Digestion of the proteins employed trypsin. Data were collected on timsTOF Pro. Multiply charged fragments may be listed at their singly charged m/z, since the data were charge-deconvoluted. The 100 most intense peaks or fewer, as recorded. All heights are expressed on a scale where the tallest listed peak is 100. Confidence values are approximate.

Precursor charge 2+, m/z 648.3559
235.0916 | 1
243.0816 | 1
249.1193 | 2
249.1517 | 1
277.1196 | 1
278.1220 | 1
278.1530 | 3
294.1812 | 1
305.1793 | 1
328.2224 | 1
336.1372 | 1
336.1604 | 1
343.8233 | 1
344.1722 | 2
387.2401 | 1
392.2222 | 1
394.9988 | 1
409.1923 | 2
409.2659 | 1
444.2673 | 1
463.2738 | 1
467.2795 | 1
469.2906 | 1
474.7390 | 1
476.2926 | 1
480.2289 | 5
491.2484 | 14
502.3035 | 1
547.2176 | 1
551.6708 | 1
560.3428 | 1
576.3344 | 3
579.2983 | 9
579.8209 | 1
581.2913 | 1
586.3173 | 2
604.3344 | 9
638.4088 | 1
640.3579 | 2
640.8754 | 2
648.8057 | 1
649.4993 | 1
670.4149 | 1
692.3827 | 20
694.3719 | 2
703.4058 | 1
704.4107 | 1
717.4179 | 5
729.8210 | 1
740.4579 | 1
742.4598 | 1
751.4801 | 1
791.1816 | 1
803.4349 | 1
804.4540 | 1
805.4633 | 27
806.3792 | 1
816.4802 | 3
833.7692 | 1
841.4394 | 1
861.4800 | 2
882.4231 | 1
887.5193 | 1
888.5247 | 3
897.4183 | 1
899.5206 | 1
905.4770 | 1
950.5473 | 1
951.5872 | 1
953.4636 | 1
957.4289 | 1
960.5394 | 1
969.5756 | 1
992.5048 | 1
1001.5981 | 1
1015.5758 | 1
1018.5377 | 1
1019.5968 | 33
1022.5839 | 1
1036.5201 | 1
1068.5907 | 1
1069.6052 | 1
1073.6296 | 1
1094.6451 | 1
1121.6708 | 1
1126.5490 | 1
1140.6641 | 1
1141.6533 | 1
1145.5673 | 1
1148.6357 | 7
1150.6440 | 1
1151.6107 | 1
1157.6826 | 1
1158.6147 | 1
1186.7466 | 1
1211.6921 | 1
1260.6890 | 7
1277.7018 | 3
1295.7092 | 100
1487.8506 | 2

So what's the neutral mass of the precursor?
That works out to 1294.697 Da: (m/z − 1.00728) × 2.

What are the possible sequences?
FEK(hib)LIVAMMK
Estimated confidence: 90%

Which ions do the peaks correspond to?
{"249.1193": "a2", "277.1196": "b2", "278.1530": "y2", "328.2224": "int. K(hib)L", "409.1923": "y3", "444.2673": "b7++", "480.2289": "y4", "491.2484": "b3", "576.3344": "a4", "579.2983": "y5", "586.3173": "b4-H2O", "604.3344": "b4", "692.3827": "y6", "717.4179": "b5", "805.4633": "y7", "816.4802": "b6", "887.5193": "b7", "1019.5968": "y8", "1148.6357": "y9", "1295.7092": "precursor"}

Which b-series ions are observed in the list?
b2, b3, b4, b5, b6 and b7.